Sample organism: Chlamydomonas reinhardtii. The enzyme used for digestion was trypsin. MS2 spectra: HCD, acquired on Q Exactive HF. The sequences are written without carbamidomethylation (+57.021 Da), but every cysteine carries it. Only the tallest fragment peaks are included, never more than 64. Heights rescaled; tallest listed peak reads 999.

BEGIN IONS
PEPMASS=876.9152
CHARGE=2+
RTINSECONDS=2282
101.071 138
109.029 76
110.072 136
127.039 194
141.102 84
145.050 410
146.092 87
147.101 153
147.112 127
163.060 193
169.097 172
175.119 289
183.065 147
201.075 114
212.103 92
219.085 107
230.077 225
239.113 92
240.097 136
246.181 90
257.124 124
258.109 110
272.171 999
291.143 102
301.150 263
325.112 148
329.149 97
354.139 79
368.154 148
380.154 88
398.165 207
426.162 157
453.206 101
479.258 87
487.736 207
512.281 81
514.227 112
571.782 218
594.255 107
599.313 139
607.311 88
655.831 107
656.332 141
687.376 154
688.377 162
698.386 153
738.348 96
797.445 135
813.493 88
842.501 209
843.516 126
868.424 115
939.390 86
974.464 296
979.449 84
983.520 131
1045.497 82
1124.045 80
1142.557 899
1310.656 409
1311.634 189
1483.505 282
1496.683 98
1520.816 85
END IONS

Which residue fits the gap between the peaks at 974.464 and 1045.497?
Difference 71.033, in line with alanine (A) (residue mass 71.037).

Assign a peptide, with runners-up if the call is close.
1) GGDVNPAPAPFHTSTER	0.90

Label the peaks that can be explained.
immonium H = 110.072, y1 = 175.119, b3 = 230.077, a4 = 301.150, b4 = 329.149, b5-NH3 = 426.162, y8^2 = 487.736, y10^2 = 571.782, b7-NH3 = 594.255, y11^2 = 607.311, y12^2 = 655.831, y12^2 M+1 = 656.332, y8 = 974.464, y9 = 1045.497, y10 = 1142.557, y12 = 1310.656